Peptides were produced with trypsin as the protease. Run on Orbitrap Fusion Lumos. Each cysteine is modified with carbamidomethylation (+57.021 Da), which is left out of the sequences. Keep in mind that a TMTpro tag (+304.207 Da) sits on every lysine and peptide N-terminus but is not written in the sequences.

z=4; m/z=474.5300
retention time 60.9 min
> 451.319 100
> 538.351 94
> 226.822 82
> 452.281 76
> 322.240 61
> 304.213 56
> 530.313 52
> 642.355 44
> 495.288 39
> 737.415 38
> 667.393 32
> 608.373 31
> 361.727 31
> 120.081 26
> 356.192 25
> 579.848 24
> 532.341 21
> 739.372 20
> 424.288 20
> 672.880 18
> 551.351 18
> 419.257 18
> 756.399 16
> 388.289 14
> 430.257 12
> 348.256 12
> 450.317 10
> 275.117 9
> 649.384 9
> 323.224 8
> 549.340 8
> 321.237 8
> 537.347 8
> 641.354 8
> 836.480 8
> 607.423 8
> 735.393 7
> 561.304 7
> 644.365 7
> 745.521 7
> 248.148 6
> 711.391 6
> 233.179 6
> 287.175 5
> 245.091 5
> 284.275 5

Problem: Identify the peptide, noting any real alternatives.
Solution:
1. FVGEVLSHN(deam)KR [almost certain, 99%]

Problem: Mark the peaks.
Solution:
* 452.281 = b1
* 304.213 = y2++
* 530.313 = y6++
* 737.415 = b4
* 608.373 = b3
* 361.727 = y3++
* 120.081 = immonium F
* 579.848 = y7++
* 424.288 = a1
* 672.880 = y9++
* 551.351 = b2
* 430.257 = y4++
* 836.480 = b5
* 607.423 = y2
* 644.365 = y8++
* 287.175 = y4+++

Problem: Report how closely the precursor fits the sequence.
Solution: Error -0.7 ppm vs. calculated m/z 474.5303.

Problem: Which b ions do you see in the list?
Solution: b1, b2, b3, b4 and b5.

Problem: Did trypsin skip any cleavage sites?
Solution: Yes, 1; the enzyme did not cut after K10.

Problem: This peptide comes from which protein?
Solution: Agmatinase (speB, Q6MHV0), residues 109 to 119.